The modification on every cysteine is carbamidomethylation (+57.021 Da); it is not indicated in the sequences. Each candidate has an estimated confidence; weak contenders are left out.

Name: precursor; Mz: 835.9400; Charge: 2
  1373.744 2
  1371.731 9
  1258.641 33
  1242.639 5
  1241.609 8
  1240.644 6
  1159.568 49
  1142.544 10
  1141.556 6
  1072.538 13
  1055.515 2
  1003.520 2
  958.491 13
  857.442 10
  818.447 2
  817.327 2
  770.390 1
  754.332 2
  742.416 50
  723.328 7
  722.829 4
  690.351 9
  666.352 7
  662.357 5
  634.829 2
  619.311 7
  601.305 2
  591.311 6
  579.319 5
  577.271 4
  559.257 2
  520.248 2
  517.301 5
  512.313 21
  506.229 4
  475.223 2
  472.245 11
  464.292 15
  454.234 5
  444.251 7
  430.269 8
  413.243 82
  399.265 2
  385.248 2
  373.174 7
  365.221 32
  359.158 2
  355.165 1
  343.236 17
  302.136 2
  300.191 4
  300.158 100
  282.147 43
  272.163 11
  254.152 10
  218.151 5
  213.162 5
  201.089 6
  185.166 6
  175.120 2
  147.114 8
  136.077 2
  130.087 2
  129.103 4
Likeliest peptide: (+42.01)-ASVIVSNTDPQSSPVK
Confidence: 99%
Molecular formula: C71H119N19O27; Monoisotopic mass: 1669.8523 Da; Precursor error: +7.9 ppm; Bond coverage: 12 of 15; Protein's organism: Homo sapiens; Measured neutral mass: 1669.865 Da; Order taken from the database: A1-S2, P10-Q11, P14-V15
Ion assignments: 147.114 is y1 +K, 343.236 is y3 +PV, 430.269 is y4 +S, 517.301 is y5 +S, 742.416 is y7 +PQ, 857.442 is y8 +D, 958.491 is y9 +T, 1072.538 is y10 +N, 1159.568 is y11 +S, 1258.641 is y12 +V, 1371.731 is y13 +I, 201.089 is b2 +(+42.01)-AS, 300.158 is b3 +V, 413.243 is b4 +I, 512.313 is b5 +V, 1241.609 is b12, 129.103 is y1-H2O, 130.087 is y1-NH3, 1055.515 is y10-NH3, 1141.556 is y11-H2O, 1142.544 is y11-NH3, 282.147 is b3-H2O, 272.163 is a3, 385.248 is a4, 185.166 is VI-CO internal, 213.162 is VI internal, 399.265 is SVIV internal

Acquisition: Sample from Homo sapiens. Precursors were fragmented using HCD.